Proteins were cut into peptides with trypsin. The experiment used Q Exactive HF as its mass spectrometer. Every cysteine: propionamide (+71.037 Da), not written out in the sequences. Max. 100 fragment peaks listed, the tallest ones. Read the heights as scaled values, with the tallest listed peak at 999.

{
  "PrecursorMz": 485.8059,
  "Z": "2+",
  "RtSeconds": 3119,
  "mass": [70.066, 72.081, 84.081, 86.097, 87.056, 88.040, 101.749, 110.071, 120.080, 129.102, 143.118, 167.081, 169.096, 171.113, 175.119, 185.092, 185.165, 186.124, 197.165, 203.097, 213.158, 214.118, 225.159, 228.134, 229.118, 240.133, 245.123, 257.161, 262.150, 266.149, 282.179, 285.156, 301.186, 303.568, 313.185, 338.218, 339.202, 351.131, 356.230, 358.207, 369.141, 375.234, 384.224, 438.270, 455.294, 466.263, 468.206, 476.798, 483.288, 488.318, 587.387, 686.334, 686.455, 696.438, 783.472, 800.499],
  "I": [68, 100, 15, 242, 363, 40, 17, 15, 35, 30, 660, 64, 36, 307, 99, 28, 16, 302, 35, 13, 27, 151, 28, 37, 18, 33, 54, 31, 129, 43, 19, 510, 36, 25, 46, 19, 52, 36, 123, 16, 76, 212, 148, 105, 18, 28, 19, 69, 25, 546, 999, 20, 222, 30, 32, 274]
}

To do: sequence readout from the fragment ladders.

For precursor m/z 485.8059 and charge 2+: neutral mass 969.597 Da.

The y ladder begins at 19.018 (water plus a proton) and is read from the C-terminus:
y1 175.119: +156.101 = R
y2 262.150: +87.031 = S
y3 375.234: +113.084 = L/I
y4 488.318: +113.084 = L/I
y5 587.387: +99.069 = V
y6 686.455: +99.068 = V
y7 800.499: +114.044 = N
Last y -> MH+ (whole peptide): 170.11 = tentatively A + V, or G + L/I, order unknown

From the N-terminus, the b series, with one proton (1.007) as its origin:
b2 171.113: +170.106 = tentatively A + V, or G + L/I, order unknown
b3 285.156: +114.043 = N
b4 384.224: +99.068 = V
b5 483.288: +99.064 = V

From these steps alone: <gap 170.106>NVVLLSR. Mass does not tell L from I, so L stands for either.

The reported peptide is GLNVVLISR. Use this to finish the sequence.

GL accounts for the 170.106 gap (calc. 170.106).
Calculated mass 969.597 Da; observed 969.597 Da.

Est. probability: 0.99
Ion assignments:
y5	587.387
a2	143.118
y4	488.318
b3	285.156
imm(N)	87.056
b2	171.113
internal NV-28	186.124
y7	800.499
imm(L/I)	86.097
y6	686.455
y3	375.234
internal NV	214.118
b4	384.224
y2	262.150
a4	356.230
imm(V)	72.081
y1	175.119
p-18(2+)	476.798
y2-17	245.123
internal NVV	313.185
internal LN	228.134
y7-17	783.472
a3	257.161
b5-17	466.263
internal VL	213.158
b5	483.288
a5	455.294
y3-17	358.207
internal VL-28	185.165